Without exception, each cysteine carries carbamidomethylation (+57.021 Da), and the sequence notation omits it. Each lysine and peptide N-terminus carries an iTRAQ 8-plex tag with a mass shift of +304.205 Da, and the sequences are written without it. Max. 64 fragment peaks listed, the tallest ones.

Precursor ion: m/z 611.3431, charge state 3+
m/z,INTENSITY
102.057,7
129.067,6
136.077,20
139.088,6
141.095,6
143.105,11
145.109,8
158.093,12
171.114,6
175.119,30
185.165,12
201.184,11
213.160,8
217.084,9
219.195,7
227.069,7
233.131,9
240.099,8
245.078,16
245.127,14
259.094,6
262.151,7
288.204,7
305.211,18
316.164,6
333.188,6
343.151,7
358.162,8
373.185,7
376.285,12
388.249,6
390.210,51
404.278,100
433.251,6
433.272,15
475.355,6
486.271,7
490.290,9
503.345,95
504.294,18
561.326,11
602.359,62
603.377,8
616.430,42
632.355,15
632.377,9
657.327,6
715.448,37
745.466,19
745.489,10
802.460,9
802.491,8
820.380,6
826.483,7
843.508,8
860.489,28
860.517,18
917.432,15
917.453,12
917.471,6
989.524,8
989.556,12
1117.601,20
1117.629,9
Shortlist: {"VVIEDEQLVLGASR": 0.90}
PTMs: only the fixed ones | Chemical formula: C73[13C]7H138N21[15N]O26 | Mass error: -15.4 ppm | Backbone bonds with an ion: 12 of 13 | Measured neutral mass: 1831.007 Da | Residues whose order the peaks leave open: V9-L10
Peak labels: 129.067 [GA internal], 158.093 [y1-NH3], 171.114 [LG internal], 175.119 [y1], 185.165 [VI-CO internal], 213.160 [VI internal], 217.084 [ED-CO internal], 245.078 [ED internal], 245.127 [y2-NH3], 262.151 [y2], 305.211 [tag ion], 316.164 [y3-NH3], 333.188 [y3], 358.162 [IED internal], 373.185 [y4-NH3], 376.285 [a1], 390.210 [y4], 404.278 [b1], 475.355 [a2], 486.271 [y5-NH3], 503.345 [b2], 602.359 [y6], 616.430 [b3], 715.448 [y7], 745.466 [b4], 826.483 [y8-NH3], 843.508 [y8], 860.489 [b5], 989.556 [b6], 1117.601 [b7]

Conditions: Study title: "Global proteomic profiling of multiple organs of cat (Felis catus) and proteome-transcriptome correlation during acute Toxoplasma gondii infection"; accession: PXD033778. The sample under study is from Felis catus. Sample details: time: 7 days post-infection. Protein cleavage by trypsin. The instrument was TripleTOF 5600.